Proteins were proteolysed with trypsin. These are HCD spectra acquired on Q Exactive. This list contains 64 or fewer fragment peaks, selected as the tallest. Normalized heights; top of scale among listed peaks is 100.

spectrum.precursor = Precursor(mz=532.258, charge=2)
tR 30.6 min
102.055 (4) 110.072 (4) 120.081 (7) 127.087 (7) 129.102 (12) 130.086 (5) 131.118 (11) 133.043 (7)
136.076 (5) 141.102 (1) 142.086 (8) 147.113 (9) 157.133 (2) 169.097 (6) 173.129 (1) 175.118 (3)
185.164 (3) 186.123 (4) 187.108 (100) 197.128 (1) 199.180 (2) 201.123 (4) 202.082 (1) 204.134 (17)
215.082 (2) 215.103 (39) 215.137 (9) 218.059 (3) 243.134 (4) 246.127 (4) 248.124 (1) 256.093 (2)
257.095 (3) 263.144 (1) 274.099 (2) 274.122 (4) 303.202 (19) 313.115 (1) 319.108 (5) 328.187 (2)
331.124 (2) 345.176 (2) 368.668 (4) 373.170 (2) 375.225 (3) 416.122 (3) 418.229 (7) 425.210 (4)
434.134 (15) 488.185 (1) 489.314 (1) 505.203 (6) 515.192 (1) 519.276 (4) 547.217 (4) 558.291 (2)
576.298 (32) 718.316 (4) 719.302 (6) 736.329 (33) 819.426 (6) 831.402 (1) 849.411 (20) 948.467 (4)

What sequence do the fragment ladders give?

The 2+ precursor ion, m/z 532.258, has neutral mass 1062.501 Da.

y series, read from the C-terminus, starting from water plus a proton (19.018):
y1 147.113: +128.095 = K
y2 204.134: +57.021 = G
y3 303.202: +99.068 = V
y4 418.229: +115.027 = D
y5 519.276: +101.047 = T
y6 576.298: +57.022 = G
y7 736.329: +160.031 = C(+57.02)
y8 849.411: +113.082 = L/I
Step from the final y ion to the whole peptide (MH+): 214.10 = a gap that fits D + V (order open)

Starting from a proton (1.007), the b series reads from the N-terminus:
b2 215.103: +214.096 = a gap that fits D + V (order open)
b3 328.187: +113.084 = L/I

Result: {214.096}LC(+57.02)GTDVGK, incomplete where a mass is shown. I and L are not distinguished.

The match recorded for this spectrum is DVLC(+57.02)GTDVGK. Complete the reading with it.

Gap 214.096 -> DV (214.095)
The whole peptide comes to 1062.502 Da, against 1062.501 measured.

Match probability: 99%
Interpreted peaks:
  129.102 y_1-H2O
  130.086 y_1-NH3
  133.043 Imm-C(cam)
  147.113 y_1
  186.123 y_2-H2O
  187.108 a_2
  204.134 y_2
  215.103 b_2
  218.059 int(C(+57.02)G)
  246.127 int(LC(+57.02)-CO)
  274.122 int(LC(+57.02))
  303.202 y_3
  319.108 int(C(+57.02)GT)
  328.187 b_3
  368.668 y_7++
  373.170 int(GTDV)
  418.229 y_4
  425.210 y_8++
  434.134 int(C(+57.02)GTD)
  519.276 y_5
  558.291 y_6-H2O
  576.298 y_6
  718.316 y_7-H2O
  719.302 y_7-NH3
  736.329 y_7
  831.402 y_8-H2O
  849.411 y_8